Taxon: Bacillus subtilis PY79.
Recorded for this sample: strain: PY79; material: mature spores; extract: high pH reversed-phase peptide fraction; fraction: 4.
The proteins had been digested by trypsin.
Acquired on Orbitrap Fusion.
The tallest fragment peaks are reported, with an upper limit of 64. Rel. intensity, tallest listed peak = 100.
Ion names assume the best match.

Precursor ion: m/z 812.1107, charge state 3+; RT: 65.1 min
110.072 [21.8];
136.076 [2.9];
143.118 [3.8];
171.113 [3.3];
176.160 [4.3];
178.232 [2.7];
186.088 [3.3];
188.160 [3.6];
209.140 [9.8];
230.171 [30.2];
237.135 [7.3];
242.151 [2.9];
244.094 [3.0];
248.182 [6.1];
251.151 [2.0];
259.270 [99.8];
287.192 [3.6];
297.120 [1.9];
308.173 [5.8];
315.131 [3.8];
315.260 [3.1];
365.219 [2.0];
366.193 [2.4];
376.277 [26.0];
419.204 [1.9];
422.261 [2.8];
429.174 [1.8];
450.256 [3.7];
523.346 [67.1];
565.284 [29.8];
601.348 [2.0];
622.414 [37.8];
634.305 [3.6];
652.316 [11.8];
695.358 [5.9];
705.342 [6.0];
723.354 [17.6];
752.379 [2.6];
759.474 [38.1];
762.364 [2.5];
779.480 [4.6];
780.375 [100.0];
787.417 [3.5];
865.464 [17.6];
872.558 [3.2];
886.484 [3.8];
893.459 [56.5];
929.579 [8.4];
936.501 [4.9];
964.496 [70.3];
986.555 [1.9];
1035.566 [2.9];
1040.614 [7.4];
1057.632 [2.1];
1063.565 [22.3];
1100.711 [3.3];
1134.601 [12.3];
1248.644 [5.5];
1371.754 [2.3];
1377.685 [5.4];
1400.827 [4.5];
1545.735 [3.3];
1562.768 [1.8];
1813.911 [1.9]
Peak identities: 780.375 [b6], 964.496 [b8], 523.346 [y2], 893.459 [b7], 759.474 [y4], 622.414 [y3], 230.171 [tag ion], 565.284 [b3], 376.277 [y1], 1063.565 [b9], 110.072 [imm. H], 865.464 [a7], 723.354 [b5], 1134.601 [b10], 652.316 [b4], 209.140 [internal HV-CO], 929.579 [y6], 1040.614 [y7-NH3], 237.135 [internal HV], 705.342 [b5-H2O], 695.358 [a5], 308.173 [internal GIH], 1248.644 [b11], 1377.685 [b12], 936.501 [a8], 143.118 [internal GI-CO], 315.131 [internal ANE], 450.256 [b2], 287.192 [b1], 634.305 [b4-H2O], 171.113 [internal GI], 186.088 [internal AN], 1545.735 [b14-NH3], 872.558 [y5], 244.094 [internal NE], 136.076 [imm. Y], 242.151 [internal AGI], 1035.566 [a9], 422.261 [a2], 752.379 [a6], 762.364 [b6-H2O], 1371.754 [y10], 1057.632 [y7], 251.151 [internal IH], 297.120 [internal ANE-H2O], 1562.768 [b14], 429.174 [internal NEQG]
Proposed sequence: [TMT6plex]-GYDSAGIAVANEQGIHVFK[TMT6plex]
Conf.: very strong, 99%
Monoisotopic mass: 2433.3058 Da | Intensity explained: 82% | Backbone bonds with an ion: 18 of 18 | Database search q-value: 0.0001 | Species: Bacillus subtilis | Precursor neutral mass: 2433.310 Da